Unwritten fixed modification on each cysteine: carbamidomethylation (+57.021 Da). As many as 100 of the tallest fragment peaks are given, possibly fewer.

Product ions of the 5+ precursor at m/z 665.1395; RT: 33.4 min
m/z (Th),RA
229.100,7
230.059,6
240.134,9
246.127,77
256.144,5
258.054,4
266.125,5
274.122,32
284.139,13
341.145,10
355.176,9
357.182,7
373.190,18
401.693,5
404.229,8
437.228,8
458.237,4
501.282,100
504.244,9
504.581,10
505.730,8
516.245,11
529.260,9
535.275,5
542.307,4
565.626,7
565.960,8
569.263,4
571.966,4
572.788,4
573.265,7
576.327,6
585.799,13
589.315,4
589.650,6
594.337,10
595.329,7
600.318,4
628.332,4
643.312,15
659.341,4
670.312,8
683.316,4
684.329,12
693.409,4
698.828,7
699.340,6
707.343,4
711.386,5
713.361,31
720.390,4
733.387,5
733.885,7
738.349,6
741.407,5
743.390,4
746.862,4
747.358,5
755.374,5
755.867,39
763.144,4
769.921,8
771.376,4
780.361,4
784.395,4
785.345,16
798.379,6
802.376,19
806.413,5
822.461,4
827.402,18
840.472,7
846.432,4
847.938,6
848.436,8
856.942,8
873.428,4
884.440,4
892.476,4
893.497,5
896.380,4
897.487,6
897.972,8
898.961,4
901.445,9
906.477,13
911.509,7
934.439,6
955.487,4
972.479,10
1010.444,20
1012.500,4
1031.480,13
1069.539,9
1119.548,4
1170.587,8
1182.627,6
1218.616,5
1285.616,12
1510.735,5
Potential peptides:
1. CLVEKGDVAFVKHQTVPQN[+0.9840]TGGKNPDPWAK, probability 0.99
Modified residues: deamidation on N19; Chemical formula: C147H229N41O45S; Calculated mass: 3320.6612 Da; Error: -0.0 ppm; Explained intensity: 64%; Backbone bonds with an ion: 18 of 29; Source protein: Serotransferrin (TF, P02787); Location: 542-571; Taxon: Homo sapiens; Observed mass: 3320.661 Da
Peak annotations: 246.127 a2, 256.144 internal PW-CO, 266.125 internal HQ, 274.122 b2, 284.139 internal PW, 341.145 internal PQN[+0.9840], 355.176 b3-H2O, 357.182 y6++, 373.190 b3, 401.693 b7++, 404.229 y3, 501.282 y4, 504.244 y14+++, 504.581 y14+++ isotope, 535.275 y10++, 585.799 y11++, 643.312 y12++, 698.828 y13-NH3++, 707.343 y13++, 713.361 y6, 733.387 b13-H2O++, 733.885 b13-H2O++ isotope, 746.862 y14-H2O++, 747.358 y14-NH3++, 755.867 y14++, 785.345 b7-NH3, 802.376 b7, 806.413 b14++, 827.402 y7, 847.938 b15-H2O++, 848.436 b15-NH3++, 856.942 b15++, 897.972 b16-NH3++, 901.445 b8, 906.477 b16++, 972.479 b9, 1069.539 y10, 1119.548 b10, 1170.587 y11, 1218.616 b11, 1285.616 y12, 1510.735 y14

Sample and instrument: The sample analysed here came from Homo sapiens. Sample conditions: strain: primary adipose-derived stem cells; medium: StemPro E8 serum- and albumin-free medium; time: 24 h preconditioning; method: nanoUPLC C18 reversed phase, Q Exactive Plus, positive mode, label-free. Enzymatic digestion was performed using trypsin. Fragmentation by HCD.